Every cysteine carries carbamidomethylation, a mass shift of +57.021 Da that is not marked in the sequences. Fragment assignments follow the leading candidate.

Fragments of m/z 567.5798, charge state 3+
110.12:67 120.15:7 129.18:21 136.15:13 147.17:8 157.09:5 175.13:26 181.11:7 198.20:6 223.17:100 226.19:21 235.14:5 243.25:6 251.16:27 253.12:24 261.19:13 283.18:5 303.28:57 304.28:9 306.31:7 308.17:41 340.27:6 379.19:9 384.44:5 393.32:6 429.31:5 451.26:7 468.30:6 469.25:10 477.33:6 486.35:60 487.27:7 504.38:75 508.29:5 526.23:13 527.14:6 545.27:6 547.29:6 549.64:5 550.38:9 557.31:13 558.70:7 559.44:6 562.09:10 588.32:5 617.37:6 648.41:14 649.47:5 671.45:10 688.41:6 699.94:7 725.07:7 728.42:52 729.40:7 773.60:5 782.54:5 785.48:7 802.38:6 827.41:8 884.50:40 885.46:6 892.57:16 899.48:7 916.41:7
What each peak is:
imm(H) 110.12
imm(F) 120.15
y_1 175.13
b_2-H2O 235.14
b_2 253.12
y_2 303.28
b_5-H2O 508.29
b_5 526.23
y_4 547.29
y_9 2+ 588.32
y_5 648.41
y_5 isotope 649.47
b_12 2+ 699.94
y_12 2+ 725.07
y_13 2+ 782.54
y_6 785.48
b_7 802.38
y_7 899.48
b_8 916.41
Candidate: HDASDFENHTEDKR
Certainty: 99%
Other contenders: none
Modified residues: none
Error: -0.6 ppm
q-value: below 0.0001

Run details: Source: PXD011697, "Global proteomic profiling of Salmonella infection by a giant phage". In terms of species, the sample is from Salmonella phage SPN3US. Sample conditions: material: cells; medium: M9CA medium with glucose. Cleavage enzyme: trypsin. Measurements were performed with Orbitrap Fusion Lumos as the instrument. Fragment m/z values are accurate only to about 0.5.